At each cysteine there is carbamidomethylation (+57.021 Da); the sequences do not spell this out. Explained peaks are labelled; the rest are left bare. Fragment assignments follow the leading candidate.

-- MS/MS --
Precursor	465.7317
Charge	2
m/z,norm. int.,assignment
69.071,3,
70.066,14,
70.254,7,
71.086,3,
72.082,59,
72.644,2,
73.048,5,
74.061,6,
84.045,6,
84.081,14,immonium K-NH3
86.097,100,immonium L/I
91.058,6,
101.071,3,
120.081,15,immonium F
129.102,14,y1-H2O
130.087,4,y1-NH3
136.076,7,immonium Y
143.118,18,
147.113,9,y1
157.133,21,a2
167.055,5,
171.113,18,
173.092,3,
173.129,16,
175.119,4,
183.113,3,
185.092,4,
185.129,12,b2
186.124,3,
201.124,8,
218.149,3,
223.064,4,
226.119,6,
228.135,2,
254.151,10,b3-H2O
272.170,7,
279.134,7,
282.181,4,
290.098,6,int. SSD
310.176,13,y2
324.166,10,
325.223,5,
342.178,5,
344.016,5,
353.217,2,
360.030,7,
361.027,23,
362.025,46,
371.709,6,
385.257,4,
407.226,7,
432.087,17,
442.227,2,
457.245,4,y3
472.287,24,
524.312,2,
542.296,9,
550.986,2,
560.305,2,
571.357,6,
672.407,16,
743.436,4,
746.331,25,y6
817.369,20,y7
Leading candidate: IASSDFYK
Est. probability: 0.98
Competing matches: none close
Modified residues: none | Elemental formula: C43H63N9O14 | Precursor mass error: -0.6 ppm | Species: Flavobacterium johnsoniae

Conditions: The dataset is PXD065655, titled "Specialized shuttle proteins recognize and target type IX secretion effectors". The sample was sourced from Flavobacterium johnsoniae. Recorded for this sample: strain: CJ1827 (streptomycin-resistant derivative of ATCC 17061); material: cell lysate; medium: Casitone Yeast Extract (CYE); extract: anti-GFP co-immunoprecipitation after DSSO cross-linking. Digestion was done with trypsin. Run on Q Exactive Plus. Processing: isotope clusters collapsed and converted to charge 1; other peaks left as measured.